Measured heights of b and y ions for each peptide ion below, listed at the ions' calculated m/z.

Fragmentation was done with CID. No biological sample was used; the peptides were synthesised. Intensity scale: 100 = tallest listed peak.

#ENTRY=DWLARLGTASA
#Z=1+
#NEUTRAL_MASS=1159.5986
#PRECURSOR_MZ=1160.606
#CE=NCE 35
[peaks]
mz=349.172; relInt=1; id=y4
mz=406.193; relInt=1; id=y5
mz=415.198; relInt=1; id=b3
mz=486.235; relInt=1; id=b4
mz=519.277; relInt=1; id=y6
mz=642.336; relInt=2; id=b5
mz=675.378; relInt=1; id=y7
mz=746.416; relInt=1; id=y8
mz=755.420; relInt=1; id=b6
mz=812.441; relInt=1; id=b7
mz=859.500; relInt=3; id=y9
mz=913.489; relInt=1; id=b8
mz=984.526; relInt=1; id=b9
mz=1045.579; relInt=100; id=y10
mz=1071.558; relInt=4; id=b10

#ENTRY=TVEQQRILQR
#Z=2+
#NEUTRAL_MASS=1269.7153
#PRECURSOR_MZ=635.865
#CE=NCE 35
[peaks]
mz=201.123; relInt=8; id=b2
mz=303.178; relInt=14; id=y2
mz=330.166; relInt=4; id=b3
mz=343.227; relInt=4; id=y5 2+
mz=407.256; relInt=7; id=y6 2+
mz=416.262; relInt=25; id=y3
mz=428.238; relInt=2; id=b7 2+
mz=458.225; relInt=6; id=b4
mz=471.286; relInt=100; id=y7 2+
mz=529.346; relInt=33; id=y4
mz=548.809; relInt=14; id=b9 2+
mz=585.341; relInt=19; id=y9 2+
mz=586.283; relInt=18; id=b5
mz=685.447; relInt=6; id=y5
mz=742.384; relInt=16; id=b6
mz=813.505; relInt=4; id=y6
mz=855.468; relInt=14; id=b7
mz=941.564; relInt=1; id=y7
mz=968.552; relInt=24; id=b8
mz=1070.607; relInt=3; id=y8
mz=1096.611; relInt=58; id=b9

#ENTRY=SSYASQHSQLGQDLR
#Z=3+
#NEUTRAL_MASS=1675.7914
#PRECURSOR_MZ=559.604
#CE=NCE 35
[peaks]
mz=175.071; relInt=4; id=b2
mz=175.119; relInt=4; id=y1
mz=202.119; relInt=1; id=y3 2+
mz=266.148; relInt=1; id=y4 2+
mz=288.203; relInt=19; id=y2
mz=294.659; relInt=2; id=y5 2+
mz=338.135; relInt=6; id=b3
mz=351.201; relInt=2; id=y6 2+
mz=381.164; relInt=2; id=b7 2+
mz=403.230; relInt=2; id=y3
mz=409.172; relInt=7; id=b4
mz=415.230; relInt=2; id=y7 2+
mz=424.680; relInt=2; id=b8 2+
mz=458.746; relInt=4; id=y8 2+
mz=488.710; relInt=11; id=b9 2+
mz=496.204; relInt=7; id=b5
mz=527.275; relInt=13; id=y9 2+
mz=531.289; relInt=13; id=y4
mz=545.252; relInt=16; id=b10 2+
mz=573.762; relInt=2; id=b11 2+
mz=588.310; relInt=19; id=y5
mz=591.305; relInt=9; id=y10 2+
mz=624.262; relInt=2; id=b6
mz=634.821; relInt=37; id=y11 2+
mz=637.792; relInt=3; id=b12 2+
mz=670.339; relInt=100; id=y12 2+
mz=695.305; relInt=22; id=b13 2+
mz=701.394; relInt=15; id=y6
mz=751.847; relInt=89; id=b14 2+
mz=751.871; relInt=89; id=y13 2+
mz=761.321; relInt=3; id=b7
mz=795.387; relInt=4; id=y14 2+
mz=829.453; relInt=2; id=y7
mz=848.353; relInt=1; id=b8
mz=916.485; relInt=1; id=y8
mz=976.412; relInt=3; id=b9
mz=1053.544; relInt=1; id=y9
mz=1089.496; relInt=1; id=b10
mz=1181.602; relInt=1; id=y10
mz=1274.576; relInt=1; id=b12

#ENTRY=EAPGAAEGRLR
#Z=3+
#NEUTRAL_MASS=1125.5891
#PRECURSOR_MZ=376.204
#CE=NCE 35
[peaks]
mz=175.119; relInt=1; id=y1
mz=222.656; relInt=1; id=y3 2+
mz=251.166; relInt=5; id=y4 2+
mz=288.203; relInt=1; id=y2
mz=298.140; relInt=1; id=b3
mz=315.688; relInt=10; id=y5 2+
mz=351.206; relInt=100; id=y6 2+
mz=355.161; relInt=1; id=b4
mz=386.725; relInt=9; id=y7 2+
mz=415.236; relInt=47; id=y8 2+
mz=420.204; relInt=1; id=b9 2+
mz=426.198; relInt=3; id=b5
mz=463.762; relInt=94; id=y9 2+
mz=476.746; relInt=1; id=b10 2+
mz=497.235; relInt=1; id=b6
mz=499.281; relInt=1; id=y10 2+
mz=501.326; relInt=1; id=y4
mz=626.278; relInt=1; id=b7
mz=630.368; relInt=1; id=y5
mz=683.299; relInt=1; id=b8
mz=701.405; relInt=1; id=y6

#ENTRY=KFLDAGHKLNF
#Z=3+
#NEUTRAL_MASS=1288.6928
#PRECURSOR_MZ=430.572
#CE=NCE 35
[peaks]
mz=166.086; relInt=19; id=y1
mz=195.131; relInt=1; id=b3 2+
mz=261.158; relInt=3; id=y4 2+
mz=276.171; relInt=3; id=b2
mz=280.129; relInt=4; id=y2
mz=288.163; relInt=1; id=b5 2+
mz=329.687; relInt=12; id=y5 2+
mz=358.198; relInt=6; id=y6 2+
mz=385.203; relInt=16; id=b7 2+
mz=389.255; relInt=4; id=b3
mz=393.716; relInt=77; id=y7 2+
mz=449.251; relInt=2; id=b8 2+
mz=451.230; relInt=6; id=y8 2+
mz=504.282; relInt=29; id=b4
mz=505.793; relInt=5; id=b9 2+
mz=507.772; relInt=19; id=y9 2+
mz=521.308; relInt=11; id=y4
mz=562.814; relInt=27; id=b10 2+
mz=575.319; relInt=2; id=b5
mz=581.306; relInt=100; id=y10 2+
mz=632.340; relInt=2; id=b6
mz=658.367; relInt=3; id=y5
mz=715.389; relInt=2; id=y6
mz=769.399; relInt=2; id=b7
mz=786.426; relInt=1; id=y7
mz=901.453; relInt=3; id=y8
mz=1010.578; relInt=1; id=b9
mz=1014.537; relInt=1; id=y9

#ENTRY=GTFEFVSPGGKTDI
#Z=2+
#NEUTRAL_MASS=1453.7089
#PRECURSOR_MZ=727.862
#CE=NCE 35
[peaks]
mz=247.129; relInt=3; id=y2
mz=306.145; relInt=1; id=b3
mz=344.187; relInt=1; id=y7 2+
mz=348.177; relInt=4; id=y3
mz=435.187; relInt=5; id=b4
mz=437.237; relInt=1; id=y9 2+
mz=476.271; relInt=3; id=y4
mz=510.772; relInt=1; id=y10 2+
mz=533.293; relInt=3; id=y5
mz=554.277; relInt=3; id=b11 2+
mz=575.293; relInt=1; id=y11 2+
mz=582.256; relInt=11; id=b5
mz=590.314; relInt=4; id=y6
mz=604.801; relInt=2; id=b12 2+
mz=648.827; relInt=13; id=y12 2+
mz=662.314; relInt=69; id=b13 2+
mz=681.324; relInt=39; id=b6
mz=687.367; relInt=84; id=y7
mz=699.351; relInt=2; id=y13 2+
mz=768.356; relInt=32; id=b7
mz=774.399; relInt=100; id=y8
mz=865.409; relInt=2; id=b8
mz=873.468; relInt=27; id=y9
mz=922.430; relInt=3; id=b9
mz=979.452; relInt=4; id=b10
mz=1020.536; relInt=18; id=y10
mz=1107.547; relInt=12; id=b11
mz=1149.579; relInt=5; id=y11
mz=1208.595; relInt=14; id=b12
mz=1296.647; relInt=1; id=y12
mz=1323.622; relInt=4; id=b13

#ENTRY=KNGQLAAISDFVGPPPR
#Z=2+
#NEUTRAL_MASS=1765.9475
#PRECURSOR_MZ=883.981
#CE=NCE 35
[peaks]
mz=272.172; relInt=1; id=y2
mz=300.167; relInt=3; id=b3
mz=369.224; relInt=4; id=y3
mz=428.225; relInt=2; id=b4
mz=442.253; relInt=1; id=b9 2+
mz=466.277; relInt=18; id=y4
mz=486.251; relInt=1; id=y9 2+
mz=523.299; relInt=38; id=y5
mz=541.309; relInt=7; id=b5
mz=573.301; relInt=1; id=b11 2+
mz=578.311; relInt=5; id=y11 2+
mz=612.346; relInt=13; id=b6
mz=622.367; relInt=11; id=y6
mz=651.346; relInt=4; id=b13 2+
mz=670.372; relInt=1; id=y13 2+
mz=683.383; relInt=18; id=b7
mz=734.401; relInt=3; id=y14 2+
mz=769.436; relInt=73; id=y7
mz=796.468; relInt=34; id=b8
mz=884.462; relInt=1; id=y8
mz=971.495; relInt=100; id=y9
mz=998.527; relInt=33; id=b10
mz=1084.579; relInt=57; id=y10
mz=1145.595; relInt=4; id=b11
mz=1155.616; relInt=72; id=y11
mz=1226.653; relInt=68; id=y12
mz=1244.663; relInt=17; id=b12
mz=1301.685; relInt=12; id=b13
mz=1339.737; relInt=27; id=y13
mz=1398.738; relInt=2; id=b14
mz=1467.795; relInt=3; id=y14
mz=1495.790; relInt=1; id=b15
mz=1524.817; relInt=19; id=y15
mz=1592.843; relInt=1; id=b16
mz=1638.860; relInt=6; id=y16

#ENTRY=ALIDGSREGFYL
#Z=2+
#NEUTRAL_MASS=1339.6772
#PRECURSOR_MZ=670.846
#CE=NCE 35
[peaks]
mz=185.128; relInt=1; id=b2
mz=295.165; relInt=14; id=y2
mz=298.213; relInt=4; id=b3
mz=357.201; relInt=1; id=b7 2+
mz=392.703; relInt=1; id=y6 2+
mz=413.239; relInt=2; id=b4
mz=421.722; relInt=1; id=b8 2+
mz=436.219; relInt=1; id=y7 2+
mz=442.234; relInt=2; id=y3
mz=450.233; relInt=1; id=b9 2+
mz=470.261; relInt=3; id=b5
mz=499.255; relInt=2; id=y4
mz=522.243; relInt=2; id=y9 2+
mz=523.767; relInt=3; id=b10 2+
mz=557.293; relInt=3; id=b6
mz=578.785; relInt=100; id=y10 2+
mz=605.299; relInt=40; id=b11 2+
mz=628.298; relInt=4; id=y5
mz=635.327; relInt=4; id=y11 2+
mz=713.394; relInt=6; id=b7
mz=784.399; relInt=3; id=y6
mz=842.437; relInt=3; id=b8
mz=871.431; relInt=7; id=y7
mz=899.458; relInt=2; id=b9
mz=928.452; relInt=5; id=y8
mz=1043.479; relInt=39; id=y9
mz=1046.526; relInt=23; id=b10
mz=1156.563; relInt=7; id=y10
mz=1209.590; relInt=2; id=b11
mz=1269.647; relInt=1; id=y11

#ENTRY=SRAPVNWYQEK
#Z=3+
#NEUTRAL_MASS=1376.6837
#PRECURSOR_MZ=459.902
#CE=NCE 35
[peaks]
mz=147.113; relInt=4; id=y1
mz=202.611; relInt=1; id=y3 2+
mz=206.619; relInt=4; id=b4 2+
mz=244.140; relInt=6; id=b2
mz=256.153; relInt=16; id=b5 2+
mz=276.155; relInt=9; id=y2
mz=284.142; relInt=10; id=y4 2+
mz=313.174; relInt=78; id=b6 2+
mz=315.178; relInt=16; id=b3
mz=377.182; relInt=43; id=y5 2+
mz=404.214; relInt=41; id=y3
mz=406.214; relInt=99; id=b7 2+
mz=412.230; relInt=5; id=b4
mz=434.203; relInt=79; id=y6 2+
mz=487.746; relInt=27; id=b8 2+
mz=511.299; relInt=74; id=b5
mz=532.264; relInt=1; id=y8 2+
mz=551.775; relInt=13; id=b9 2+
mz=567.277; relInt=100; id=y4
mz=616.296; relInt=12; id=b10 2+
mz=625.342; relInt=29; id=b6
mz=753.357; relInt=75; id=y5
mz=811.421; relInt=5; id=b7
mz=867.400; relInt=19; id=y6
mz=974.484; relInt=1; id=b8
mz=1134.558; relInt=1; id=y9

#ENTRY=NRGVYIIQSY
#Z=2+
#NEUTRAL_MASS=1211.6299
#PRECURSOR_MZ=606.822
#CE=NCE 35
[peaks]
mz=182.081; relInt=9; id=y1
mz=269.113; relInt=48; id=y2
mz=271.151; relInt=3; id=b2
mz=295.656; relInt=1; id=b5 2+
mz=328.173; relInt=1; id=b3
mz=352.198; relInt=3; id=b6 2+
mz=397.172; relInt=40; id=y3
mz=408.740; relInt=12; id=b7 2+
mz=427.241; relInt=35; id=b4
mz=472.769; relInt=18; id=b8 2+
mz=510.256; relInt=37; id=y4
mz=516.285; relInt=67; id=b9 2+
mz=549.801; relInt=1; id=y9 2+
mz=590.305; relInt=24; id=b5
mz=623.340; relInt=8; id=y5
mz=703.389; relInt=87; id=b6
mz=786.403; relInt=22; id=y6
mz=816.473; relInt=100; id=b7
mz=885.472; relInt=1; id=y7
mz=942.493; relInt=2; id=y8
mz=944.531; relInt=83; id=b8
mz=1031.563; relInt=7; id=b9
mz=1098.594; relInt=1; id=y9

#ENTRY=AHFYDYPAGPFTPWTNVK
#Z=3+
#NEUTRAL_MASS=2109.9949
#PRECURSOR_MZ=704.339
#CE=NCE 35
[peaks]
mz=209.103; relInt=1; id=b2
mz=231.140; relInt=1; id=y4 2+
mz=246.181; relInt=1; id=y2
mz=260.121; relInt=1; id=b4 2+
mz=324.179; relInt=1; id=y5 2+
mz=356.172; relInt=3; id=b3
mz=360.224; relInt=2; id=y3
mz=372.706; relInt=10; id=y6 2+
mz=399.166; relInt=1; id=b6 2+
mz=423.229; relInt=6; id=y7 2+
mz=447.693; relInt=11; id=b7 2+
mz=461.272; relInt=5; id=y4
mz=483.211; relInt=6; id=b8 2+
mz=496.764; relInt=1; id=y8 2+
mz=511.722; relInt=27; id=b9 2+
mz=519.235; relInt=2; id=b4
mz=545.290; relInt=100; id=y9 2+
mz=560.248; relInt=4; id=b10 2+
mz=573.801; relInt=53; id=y10 2+
mz=609.319; relInt=1; id=y11 2+
mz=633.783; relInt=7; id=b11 2+
mz=634.262; relInt=16; id=b5
mz=647.351; relInt=5; id=y5
mz=657.846; relInt=27; id=y12 2+
mz=684.306; relInt=94; id=b12 2+
mz=732.833; relInt=2; id=b13 2+
mz=739.377; relInt=3; id=y13 2+
mz=744.404; relInt=72; id=y6
mz=797.325; relInt=25; id=b6
mz=825.872; relInt=7; id=b14 2+
mz=845.452; relInt=17; id=y7
mz=933.418; relInt=11; id=b16 2+
mz=951.957; relInt=1; id=y16 2+
mz=965.415; relInt=39; id=b8
mz=982.952; relInt=14; id=b17 2+
mz=992.520; relInt=5; id=y8
mz=1020.486; relInt=1; id=y17 2+
mz=1022.437; relInt=46; id=b9
mz=1089.573; relInt=18; id=y9
mz=1119.489; relInt=1; id=b10
mz=1146.594; relInt=8; id=y10
mz=1217.631; relInt=3; id=y11
mz=1266.558; relInt=2; id=b11
mz=1314.684; relInt=1; id=y12
mz=1367.605; relInt=4; id=b12